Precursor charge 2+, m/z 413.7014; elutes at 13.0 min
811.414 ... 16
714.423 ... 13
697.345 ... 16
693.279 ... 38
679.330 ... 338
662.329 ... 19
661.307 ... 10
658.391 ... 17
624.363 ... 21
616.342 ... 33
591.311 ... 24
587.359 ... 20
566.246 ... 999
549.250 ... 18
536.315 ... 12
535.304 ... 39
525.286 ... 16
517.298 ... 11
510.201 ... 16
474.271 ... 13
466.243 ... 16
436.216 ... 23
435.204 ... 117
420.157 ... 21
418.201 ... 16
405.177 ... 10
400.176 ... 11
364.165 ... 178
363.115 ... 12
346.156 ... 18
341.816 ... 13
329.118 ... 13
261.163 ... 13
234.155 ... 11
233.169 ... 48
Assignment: FIMAC(+57.02)GK, 0.99
Modified residues: carbamidomethylation on C5
Theoretical neutral mass: 825.3877 Da
Precursor mass error: +0.6 ppm
Share of listed intensity explained: 78%
Cleavages seen: 4 of 6
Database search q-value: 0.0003
Precursor neutral mass: 825.388 Da
Peak assignments: 364.165 y3; 435.204 y4; 566.246 y5; 679.330 y6; 261.163 b2; 346.156 y3-H2O; 233.169 a2; 363.115 int. MAC(+57.02)

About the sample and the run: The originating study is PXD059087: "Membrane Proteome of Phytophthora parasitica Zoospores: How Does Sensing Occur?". The specimen is from Phytophthora nicotianae. The study asks which membrane proteins of Phytophthora parasitica zoospores could mediate environmental sensing, and whether they are polarized between flagella and cell body. Flagella and cell bodies were separated by vortexing, enriched for membrane proteins, gel-fractionated into bands and analysed by label-free LC-MS/MS in four biological replicates per fraction. The sample: material: zoospore flagella membrane fraction; time: zoospore stage; medium: V8 liquid medium, then 2% water agar for 7 days, zoospores released in water; extract: membrane-enriched (Mem-PER), SDS-PAGE gel band in-gel tryptic digest. Protease used: trypsin. Instrument for these spectra: timsTOF Pro.